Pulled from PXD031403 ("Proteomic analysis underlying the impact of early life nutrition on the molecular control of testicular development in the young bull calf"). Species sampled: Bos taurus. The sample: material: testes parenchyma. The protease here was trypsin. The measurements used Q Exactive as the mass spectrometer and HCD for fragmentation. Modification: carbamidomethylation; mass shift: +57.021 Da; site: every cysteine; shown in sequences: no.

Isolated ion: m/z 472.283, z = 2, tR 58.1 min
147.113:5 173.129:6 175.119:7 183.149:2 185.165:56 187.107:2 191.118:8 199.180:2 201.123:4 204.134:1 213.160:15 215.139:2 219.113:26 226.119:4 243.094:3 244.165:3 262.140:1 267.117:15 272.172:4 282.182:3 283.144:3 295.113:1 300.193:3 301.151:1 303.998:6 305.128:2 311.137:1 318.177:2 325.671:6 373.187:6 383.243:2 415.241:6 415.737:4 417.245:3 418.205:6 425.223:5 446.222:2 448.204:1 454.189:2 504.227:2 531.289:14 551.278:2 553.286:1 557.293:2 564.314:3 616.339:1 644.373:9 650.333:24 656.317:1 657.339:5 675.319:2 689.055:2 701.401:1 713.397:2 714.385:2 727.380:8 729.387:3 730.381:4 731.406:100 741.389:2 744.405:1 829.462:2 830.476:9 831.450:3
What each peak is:
- 173.129: int. SL-CO
- 175.119: y1
- 185.165: a2
- 187.107: int. VS
- 201.123: int. SL
- 213.160: b2
- 282.182: b3-H2O
- 300.193: b3
- 415.737: y7^2
- 418.205: y3
- 531.289: y4
- 644.373: y5
- 713.397: y6-H2O
- 714.385: y6-NH3
- 731.406: y6
- 830.476: y7
Peptide matches: {"LVSLLNER": "99%"}
Elemental formula: C41H74N12O13 | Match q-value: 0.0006 | Protein: Myoferlin (MYOF, F1N3I4) | Position in protein: 103-110 | Protein's organism: Bos taurus | Precursor neutral mass: 942.551 Da | Residues whose order the peaks leave open: N6-E7